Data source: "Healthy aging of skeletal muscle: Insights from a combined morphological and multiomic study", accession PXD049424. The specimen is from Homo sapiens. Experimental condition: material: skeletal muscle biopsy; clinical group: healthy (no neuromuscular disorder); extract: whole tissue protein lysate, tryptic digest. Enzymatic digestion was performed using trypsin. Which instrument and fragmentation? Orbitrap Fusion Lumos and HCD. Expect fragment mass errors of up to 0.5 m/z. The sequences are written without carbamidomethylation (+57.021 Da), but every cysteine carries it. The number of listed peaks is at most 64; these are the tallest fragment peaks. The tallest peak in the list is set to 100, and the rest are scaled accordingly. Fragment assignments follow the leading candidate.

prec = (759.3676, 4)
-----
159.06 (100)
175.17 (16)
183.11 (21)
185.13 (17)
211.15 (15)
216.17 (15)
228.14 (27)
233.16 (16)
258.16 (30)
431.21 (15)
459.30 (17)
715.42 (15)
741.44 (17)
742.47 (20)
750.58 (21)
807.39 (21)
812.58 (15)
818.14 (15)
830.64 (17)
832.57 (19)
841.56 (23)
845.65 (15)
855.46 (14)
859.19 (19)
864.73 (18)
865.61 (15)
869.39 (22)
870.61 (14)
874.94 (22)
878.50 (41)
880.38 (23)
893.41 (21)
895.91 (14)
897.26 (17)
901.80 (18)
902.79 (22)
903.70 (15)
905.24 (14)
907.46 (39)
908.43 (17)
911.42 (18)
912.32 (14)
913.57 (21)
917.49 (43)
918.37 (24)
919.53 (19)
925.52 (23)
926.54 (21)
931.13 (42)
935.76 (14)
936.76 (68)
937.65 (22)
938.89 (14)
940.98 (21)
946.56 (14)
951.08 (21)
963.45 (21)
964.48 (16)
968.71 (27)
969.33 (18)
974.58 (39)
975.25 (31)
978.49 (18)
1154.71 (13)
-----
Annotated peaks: -
Hits: no reliable match